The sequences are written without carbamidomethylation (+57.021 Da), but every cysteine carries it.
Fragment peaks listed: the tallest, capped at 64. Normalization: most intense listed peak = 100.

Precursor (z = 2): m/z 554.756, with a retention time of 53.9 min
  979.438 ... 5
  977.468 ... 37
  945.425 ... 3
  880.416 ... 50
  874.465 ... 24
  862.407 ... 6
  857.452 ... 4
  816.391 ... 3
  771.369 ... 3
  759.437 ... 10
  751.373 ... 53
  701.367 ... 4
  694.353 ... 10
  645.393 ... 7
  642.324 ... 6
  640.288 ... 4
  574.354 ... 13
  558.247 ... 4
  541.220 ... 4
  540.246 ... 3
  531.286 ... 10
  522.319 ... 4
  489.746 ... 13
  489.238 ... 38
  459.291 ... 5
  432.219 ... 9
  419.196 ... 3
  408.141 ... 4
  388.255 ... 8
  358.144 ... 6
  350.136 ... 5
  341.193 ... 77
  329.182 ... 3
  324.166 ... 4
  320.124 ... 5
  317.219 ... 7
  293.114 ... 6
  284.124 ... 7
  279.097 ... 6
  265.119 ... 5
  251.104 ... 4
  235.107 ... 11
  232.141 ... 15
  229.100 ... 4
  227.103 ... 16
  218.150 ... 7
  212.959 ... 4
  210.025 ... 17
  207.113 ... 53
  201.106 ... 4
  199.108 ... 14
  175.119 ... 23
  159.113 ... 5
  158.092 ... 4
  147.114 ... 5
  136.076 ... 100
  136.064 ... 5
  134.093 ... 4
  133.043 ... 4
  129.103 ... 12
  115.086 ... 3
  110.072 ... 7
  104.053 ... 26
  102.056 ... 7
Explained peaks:
ion	m/z
y1 +R	175.119
y3 +QE	432.219
y4 +V	531.286
y5 +Y	694.353
y6 +G	751.373
y7 +E	880.416
y8 +P	977.468
y8++	489.238
b2 +MP	229.100
b3 +E	358.144
y1-NH3	158.092
y7-H2O	862.407
a2	201.106
internal PE-CO	199.108
internal PE	227.103
internal PEG	284.124
internal EGY	350.136
E immonium	102.056
M immonium	104.053
Y immonium	136.076
Putative IDs:
* MPEGYVQER, 0.99
PTMs: none | Cleavages seen: 7 of 8 | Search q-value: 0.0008 | Source protein: Green fluorescent protein (GFP, P42212) | Protein positions: 88-96 | Taxon: Aequorea victoria | Stretches of unproven order: Q7-E8

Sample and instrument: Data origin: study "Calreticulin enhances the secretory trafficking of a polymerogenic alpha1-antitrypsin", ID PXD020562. Taxonomy: Homo sapiens. The sample: strain: Huh7.5; material: hepatoma cells; treatment: transfected with eYFP-ATZ; extract: GFP-Trap pull-down of eYFP-ATZ. The proteins had been digested by trypsin. MS2 fragmentation method: HCD.